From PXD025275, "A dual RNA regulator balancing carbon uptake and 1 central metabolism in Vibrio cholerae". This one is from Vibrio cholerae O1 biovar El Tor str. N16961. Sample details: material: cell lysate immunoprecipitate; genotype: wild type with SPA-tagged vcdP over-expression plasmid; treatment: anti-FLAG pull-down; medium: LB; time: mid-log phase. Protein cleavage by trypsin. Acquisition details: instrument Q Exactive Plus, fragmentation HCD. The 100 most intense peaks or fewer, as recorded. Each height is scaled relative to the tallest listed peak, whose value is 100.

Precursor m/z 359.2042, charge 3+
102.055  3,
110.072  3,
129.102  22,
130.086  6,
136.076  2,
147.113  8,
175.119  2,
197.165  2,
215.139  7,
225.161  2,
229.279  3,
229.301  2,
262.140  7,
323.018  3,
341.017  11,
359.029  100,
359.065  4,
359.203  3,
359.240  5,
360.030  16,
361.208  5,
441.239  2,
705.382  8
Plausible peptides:
1. KLESEKVDK (confident)
Monoisotopic mass: 1074.5921 Da
Precursor error: -1.2 ppm
Share of listed intensity explained: 30%
Cleavages seen: 4 of 8
Protein match: Acyl protein synthase/acyl-CoA reductase RfbN (VC_0251, Q9KV99)
Protein positions: 240-248
Taxon: Vibrio cholerae
Neutral mass: 1074.591 Da
Order not fixed by the main ion series: K1-E3, S4-K6
Peak labels:
102.055 → imm(E)
129.102 → y(1)-H2O
130.086 → y(1)-NH3
147.113 → y(1)
225.161 → b(2)-NH3
262.140 → y(2)
359.203 → prec^3+
361.208 → y(3)
441.239 → b(4)-NH3
705.382 → y(6)